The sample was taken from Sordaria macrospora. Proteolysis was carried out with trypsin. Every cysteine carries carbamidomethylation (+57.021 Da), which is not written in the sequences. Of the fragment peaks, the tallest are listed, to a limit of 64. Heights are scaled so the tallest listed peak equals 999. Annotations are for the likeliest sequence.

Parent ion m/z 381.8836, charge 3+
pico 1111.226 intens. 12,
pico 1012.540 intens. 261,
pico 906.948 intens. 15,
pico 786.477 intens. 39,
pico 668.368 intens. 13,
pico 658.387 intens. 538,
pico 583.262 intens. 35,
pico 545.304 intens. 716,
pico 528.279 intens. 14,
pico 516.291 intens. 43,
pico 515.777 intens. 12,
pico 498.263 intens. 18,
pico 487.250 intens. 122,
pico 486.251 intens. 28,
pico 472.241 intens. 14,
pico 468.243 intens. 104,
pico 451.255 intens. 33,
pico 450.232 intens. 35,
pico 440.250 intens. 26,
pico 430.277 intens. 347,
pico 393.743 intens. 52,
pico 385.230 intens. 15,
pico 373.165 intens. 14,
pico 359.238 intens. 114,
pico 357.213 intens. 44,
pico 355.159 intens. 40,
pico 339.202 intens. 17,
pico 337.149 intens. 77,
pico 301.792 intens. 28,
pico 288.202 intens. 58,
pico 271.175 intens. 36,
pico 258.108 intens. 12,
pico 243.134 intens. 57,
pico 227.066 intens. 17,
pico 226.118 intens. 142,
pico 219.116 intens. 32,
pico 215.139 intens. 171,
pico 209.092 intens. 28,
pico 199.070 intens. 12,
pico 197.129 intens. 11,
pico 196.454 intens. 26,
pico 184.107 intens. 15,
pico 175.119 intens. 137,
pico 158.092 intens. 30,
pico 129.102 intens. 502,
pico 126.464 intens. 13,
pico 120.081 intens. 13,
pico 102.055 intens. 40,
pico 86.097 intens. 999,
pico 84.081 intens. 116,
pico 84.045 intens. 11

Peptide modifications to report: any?
No.

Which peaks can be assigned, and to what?
175.119 is y(1)+ +R; 288.202 is y(2)+ +I; 359.238 is y(3)+ +A; 430.277 is y(4)+ +A; 545.304 is y(5)+ +D; 658.387 is y(6)+ +I; 786.477 is y(7)+ +K; 393.743 is y(7)++; 451.255 is y(8)++ +D; 515.777 is y(9)++ +E; 243.134 is b(2)+ +LE; 486.251 is b(4)+ +DK; 158.092 is y(1)-NH3+; 271.175 is y(2)-NH3+; 528.279 is y(5)-NH3+; 385.230 is y(7)-NH3++; 1012.540 is y(9)-H2O+; 468.243 is b(4)-H2O+; 215.139 is a(2)+; 258.108 is int. DAA; 357.213 is int. DKI; 472.241 is int. DKID; 84.045 is immonium E-H2O; 84.081 is immonium K-NH3; 86.097 is immonium L/I; 102.055 is immonium E

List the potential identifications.
LEDKIDAAIR
Chance of being right: 99%

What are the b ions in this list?
b2 and b4.

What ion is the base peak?
mz=86.097; ion=immonium L/I; description=the immonium ion of leucine or isoleucine